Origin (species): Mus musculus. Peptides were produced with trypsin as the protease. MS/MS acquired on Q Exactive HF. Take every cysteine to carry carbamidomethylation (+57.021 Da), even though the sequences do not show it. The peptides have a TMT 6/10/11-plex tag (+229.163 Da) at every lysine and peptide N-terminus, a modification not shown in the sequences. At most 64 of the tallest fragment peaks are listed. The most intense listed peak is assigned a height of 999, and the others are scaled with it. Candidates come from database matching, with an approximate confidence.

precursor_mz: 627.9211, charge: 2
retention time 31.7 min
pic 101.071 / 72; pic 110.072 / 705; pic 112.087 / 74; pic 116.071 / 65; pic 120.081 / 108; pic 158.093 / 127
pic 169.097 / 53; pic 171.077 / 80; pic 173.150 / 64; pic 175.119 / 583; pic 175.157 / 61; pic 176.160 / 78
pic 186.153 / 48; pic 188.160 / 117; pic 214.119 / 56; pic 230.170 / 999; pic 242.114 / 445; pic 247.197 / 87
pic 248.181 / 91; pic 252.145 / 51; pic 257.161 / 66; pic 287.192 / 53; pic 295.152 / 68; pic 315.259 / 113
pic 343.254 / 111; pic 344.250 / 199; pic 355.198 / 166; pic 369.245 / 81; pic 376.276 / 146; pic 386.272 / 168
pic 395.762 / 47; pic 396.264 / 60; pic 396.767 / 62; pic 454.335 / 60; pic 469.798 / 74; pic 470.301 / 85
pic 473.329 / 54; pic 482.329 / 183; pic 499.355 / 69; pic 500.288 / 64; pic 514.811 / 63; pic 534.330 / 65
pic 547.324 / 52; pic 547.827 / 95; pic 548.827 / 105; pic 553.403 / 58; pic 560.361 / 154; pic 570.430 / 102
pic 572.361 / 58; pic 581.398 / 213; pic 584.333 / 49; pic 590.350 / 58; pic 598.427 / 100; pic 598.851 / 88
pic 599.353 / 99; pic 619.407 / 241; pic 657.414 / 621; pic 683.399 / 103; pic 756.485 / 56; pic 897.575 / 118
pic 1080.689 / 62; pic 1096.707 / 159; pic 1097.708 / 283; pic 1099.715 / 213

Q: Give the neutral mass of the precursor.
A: 1253.828 Da, which is the difference m/z − 1.00728 multiplied by 2.

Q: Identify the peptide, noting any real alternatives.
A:
- RLVPPSK, probability 99%

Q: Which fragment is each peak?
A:
376.276 y(1)
560.361 y(3)
657.414 y(4)
756.485 y(5)
386.272 b(1)
499.355 b(2)
598.427 b(3)
396.767 b(5)^2
482.329 b(2)-17
581.398 b(3)-17
570.430 a(3)
619.407 parent-17^2
112.087 imm. R-17
230.170 intact tag

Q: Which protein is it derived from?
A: EH domain-containing protein 2 (Ehd2, Q8BH64), residues 529 to 535.

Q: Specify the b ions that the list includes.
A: b1, b2, b3 and b5.

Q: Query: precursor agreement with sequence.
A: Theoretical m/z = 627.9185, thus error = +4.1 ppm.

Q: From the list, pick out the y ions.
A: y1, y3, y4 and y5.